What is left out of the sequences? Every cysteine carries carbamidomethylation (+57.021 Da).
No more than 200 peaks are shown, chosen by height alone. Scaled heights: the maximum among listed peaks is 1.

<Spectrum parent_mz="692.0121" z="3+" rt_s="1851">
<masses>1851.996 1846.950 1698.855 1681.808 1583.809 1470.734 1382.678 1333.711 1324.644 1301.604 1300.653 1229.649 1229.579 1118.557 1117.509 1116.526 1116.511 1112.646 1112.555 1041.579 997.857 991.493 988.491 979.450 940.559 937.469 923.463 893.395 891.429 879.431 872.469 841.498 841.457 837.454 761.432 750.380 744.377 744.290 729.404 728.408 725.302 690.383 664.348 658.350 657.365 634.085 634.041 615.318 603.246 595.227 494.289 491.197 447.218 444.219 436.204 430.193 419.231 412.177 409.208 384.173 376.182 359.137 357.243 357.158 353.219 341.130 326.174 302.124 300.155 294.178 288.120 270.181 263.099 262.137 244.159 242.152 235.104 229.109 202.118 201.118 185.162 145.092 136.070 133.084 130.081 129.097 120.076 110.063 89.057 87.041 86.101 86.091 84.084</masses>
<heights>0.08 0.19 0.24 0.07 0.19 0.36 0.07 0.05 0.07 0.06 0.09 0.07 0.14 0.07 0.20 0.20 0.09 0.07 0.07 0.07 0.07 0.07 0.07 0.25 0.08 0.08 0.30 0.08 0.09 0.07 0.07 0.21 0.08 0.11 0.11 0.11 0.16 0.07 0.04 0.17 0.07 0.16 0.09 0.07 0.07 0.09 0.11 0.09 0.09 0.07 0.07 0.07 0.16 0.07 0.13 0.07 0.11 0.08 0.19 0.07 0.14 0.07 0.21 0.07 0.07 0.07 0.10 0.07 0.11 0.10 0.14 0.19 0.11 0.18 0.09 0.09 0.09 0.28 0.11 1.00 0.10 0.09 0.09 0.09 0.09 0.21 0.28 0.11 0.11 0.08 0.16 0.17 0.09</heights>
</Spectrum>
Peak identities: 242.152 is internal-AVA | 262.137 is y2 | 300.155 is internal-DIA | 376.182 is b3 | 409.208 is y3 | 750.380 is y6 | 923.463 is y16²⁺ | 979.450 is y8 | 1116.511 is y9 | 1229.579 is y10 | 1300.653 is y11 | 1324.644 is b12 | 1382.678 is y12-NH3 | 1470.734 is y13 | 1583.809 is y14 | 1681.808 is y15-NH3 | 1698.855 is y15
Peptide: DIFDIAVALHNDNNLFDK, probability 99%
Modifications: none; Formula: C93H140N24O30; Monoisotopic mass: 2073.0167 Da; Share of listed intensity explained: 23%; Backbone bonds with an ion: 11 of 17; Neutral mass: 2073.014 Da

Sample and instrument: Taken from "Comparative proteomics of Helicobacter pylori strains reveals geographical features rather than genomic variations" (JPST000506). Protease: trypsin.